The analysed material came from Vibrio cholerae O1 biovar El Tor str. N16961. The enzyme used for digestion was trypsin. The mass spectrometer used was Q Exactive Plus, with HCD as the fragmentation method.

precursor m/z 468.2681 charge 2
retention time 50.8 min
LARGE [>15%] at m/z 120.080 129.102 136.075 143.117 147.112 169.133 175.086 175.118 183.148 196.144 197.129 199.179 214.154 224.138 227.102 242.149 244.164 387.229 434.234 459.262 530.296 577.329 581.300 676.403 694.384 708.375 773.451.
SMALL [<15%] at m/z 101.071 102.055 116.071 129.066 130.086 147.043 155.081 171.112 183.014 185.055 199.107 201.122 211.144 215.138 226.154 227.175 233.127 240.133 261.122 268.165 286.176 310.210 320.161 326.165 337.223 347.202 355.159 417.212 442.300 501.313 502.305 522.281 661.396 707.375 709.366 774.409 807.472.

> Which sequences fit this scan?
QLIFSTAR
Confidence: 99%
Close rivals: n/a

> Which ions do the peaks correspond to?
175.118 -> y1; 347.202 -> y3; 434.234 -> y4; 581.300 -> y5; 694.384 -> y6; 807.472 -> y7; 242.149 -> b2; 502.305 -> b4; 417.212 -> y4-NH3; 224.138 -> b2-H2O; 337.223 -> b3-H2O; 101.071 -> a1; 214.154 -> a2; 459.262 -> precursor-H2O²⁺; 120.080 -> Imm-F

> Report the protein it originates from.
Uncharacterized protein (VC_0353, Q9KV05), residues 247 to 254.

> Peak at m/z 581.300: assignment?
That peak, m/z 581.300, is y5: the last 5 residues (FSTAR), charge 1+.

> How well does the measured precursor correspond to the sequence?
Calculated m/z 468.2691 implies an error of -2.1 ppm.